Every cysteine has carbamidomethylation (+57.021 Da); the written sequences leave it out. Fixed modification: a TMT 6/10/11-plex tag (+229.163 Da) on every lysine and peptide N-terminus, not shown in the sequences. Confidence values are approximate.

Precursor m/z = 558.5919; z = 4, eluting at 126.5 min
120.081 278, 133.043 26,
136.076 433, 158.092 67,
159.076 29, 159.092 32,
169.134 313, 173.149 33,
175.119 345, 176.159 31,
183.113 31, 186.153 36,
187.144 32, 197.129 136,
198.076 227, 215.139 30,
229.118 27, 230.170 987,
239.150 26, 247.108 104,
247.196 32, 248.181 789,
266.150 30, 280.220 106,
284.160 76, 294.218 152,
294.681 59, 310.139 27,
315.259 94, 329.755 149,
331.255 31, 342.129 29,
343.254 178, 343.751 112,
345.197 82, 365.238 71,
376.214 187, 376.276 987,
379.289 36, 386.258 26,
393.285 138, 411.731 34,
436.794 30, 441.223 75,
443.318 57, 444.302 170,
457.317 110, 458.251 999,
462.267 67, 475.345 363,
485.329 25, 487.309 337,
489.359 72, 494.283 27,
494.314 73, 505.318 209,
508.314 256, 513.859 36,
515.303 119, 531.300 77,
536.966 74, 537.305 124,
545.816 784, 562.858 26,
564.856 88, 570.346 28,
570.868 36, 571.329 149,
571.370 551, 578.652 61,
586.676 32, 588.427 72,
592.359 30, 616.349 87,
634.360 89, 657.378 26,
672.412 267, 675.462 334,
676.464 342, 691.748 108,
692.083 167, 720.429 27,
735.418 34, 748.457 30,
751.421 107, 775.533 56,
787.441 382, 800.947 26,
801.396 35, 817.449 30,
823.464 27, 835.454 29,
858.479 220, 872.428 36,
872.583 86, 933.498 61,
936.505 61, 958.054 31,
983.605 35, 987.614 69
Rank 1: KVVQLDVRDNMVK - firm, 99%
Modified residues: only the fixed ones; Precursor mass error: -2.5 ppm; Matched intensity: 30%; Bonds covered: 10 of 12; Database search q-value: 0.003; Organism: Homo sapiens; Neutral mass: 2230.338 Da
Explained peaks:
376.276  y1
475.345  y2
720.429  y4
835.454  y5
545.816  y7^2
294.218  b1^2
343.751  b2^2
393.285  b3^2
457.317  b4^2
513.859  b5^2
571.370  b6^2
817.449  y5-H2O
537.305  y7-NH3^2
562.858  b6-NH3^2
230.170  intact tag

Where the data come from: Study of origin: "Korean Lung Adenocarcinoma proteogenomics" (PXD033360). The sample under study is from Homo sapiens. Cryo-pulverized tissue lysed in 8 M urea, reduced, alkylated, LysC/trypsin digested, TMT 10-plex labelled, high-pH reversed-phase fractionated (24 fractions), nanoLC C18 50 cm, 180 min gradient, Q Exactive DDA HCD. The sample: material: lung tissue; clinical group: never-smoker lung adenocarcinoma without EGFR or ALK alteration; extract: tryptic peptides, high-pH reversed-phase fraction, global proteome; fraction: 20. The digestion used trypsin. Spectra were acquired by HCD fragmentation; the instrument was Q Exactive.